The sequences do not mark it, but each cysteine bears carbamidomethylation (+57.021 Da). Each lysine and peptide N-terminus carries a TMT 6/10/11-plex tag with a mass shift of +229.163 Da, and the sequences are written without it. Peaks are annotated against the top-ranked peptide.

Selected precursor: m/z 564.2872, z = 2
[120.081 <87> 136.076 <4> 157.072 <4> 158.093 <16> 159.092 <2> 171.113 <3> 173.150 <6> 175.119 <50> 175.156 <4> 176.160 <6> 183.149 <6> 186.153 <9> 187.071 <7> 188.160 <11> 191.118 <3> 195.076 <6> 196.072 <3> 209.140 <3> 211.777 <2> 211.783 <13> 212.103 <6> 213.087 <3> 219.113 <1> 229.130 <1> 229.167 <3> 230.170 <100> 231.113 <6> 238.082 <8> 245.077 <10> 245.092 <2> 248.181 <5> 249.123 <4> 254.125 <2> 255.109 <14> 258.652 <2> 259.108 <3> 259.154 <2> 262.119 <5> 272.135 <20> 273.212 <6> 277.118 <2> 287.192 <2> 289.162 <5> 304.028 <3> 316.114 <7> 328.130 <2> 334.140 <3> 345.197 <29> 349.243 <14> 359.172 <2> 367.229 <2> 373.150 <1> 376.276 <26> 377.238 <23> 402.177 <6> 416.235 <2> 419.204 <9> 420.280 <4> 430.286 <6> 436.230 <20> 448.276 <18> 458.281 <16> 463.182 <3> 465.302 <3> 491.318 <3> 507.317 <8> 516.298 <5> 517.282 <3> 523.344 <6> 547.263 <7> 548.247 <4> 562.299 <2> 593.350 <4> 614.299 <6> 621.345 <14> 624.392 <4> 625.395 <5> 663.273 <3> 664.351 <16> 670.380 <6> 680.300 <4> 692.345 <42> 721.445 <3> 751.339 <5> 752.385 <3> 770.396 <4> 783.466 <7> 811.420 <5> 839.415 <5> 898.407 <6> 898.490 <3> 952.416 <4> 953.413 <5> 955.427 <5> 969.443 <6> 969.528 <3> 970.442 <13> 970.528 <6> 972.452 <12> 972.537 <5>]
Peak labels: y1 +R (175.119) | y2 +N (289.162) | y3 +F (436.230) | y5 +DE (680.300) | y6 +A (751.339) | b1 +F (377.238) | b2 +A (448.276) | b4 +DE (692.345) | b5 +F (839.415) | y1-NH3 (158.093) | y2-NH3 (272.135) | y3-NH3 (419.204) | y4-H2O (547.263) | y4-NH3 (548.247) | y5-NH3 (663.273) | a1 (349.243) | a2 (420.280) | a4 (664.351) | a5 (811.420) | ADE internal (316.114) | ADEF internal (463.182) | imm. F (120.081) | tag ion (230.170)
Interpretation: FADEFNR (prob. 0.98)
Modifications: only the fixed ones
Formula: C48[13C]4H75N12[15N]O15
Calculated monoisotopic mass: 1126.5610 Da
Mass error: -1.0 ppm
Intensity explained: 52%
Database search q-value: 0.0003
Source protein: Serine hydrolase BPHL (Bphl, Q8R164)
Measured neutral mass: 1126.560 Da
Stretches of unproven order: D3-E4

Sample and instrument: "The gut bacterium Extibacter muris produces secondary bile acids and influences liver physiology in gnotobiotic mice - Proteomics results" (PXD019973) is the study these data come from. In terms of species, the sample is from Mus musculus. Experimental condition: material: liver. Proteins were proteolysed with trypsin. The mass spectrometer used for acquisition was Q Exactive HF.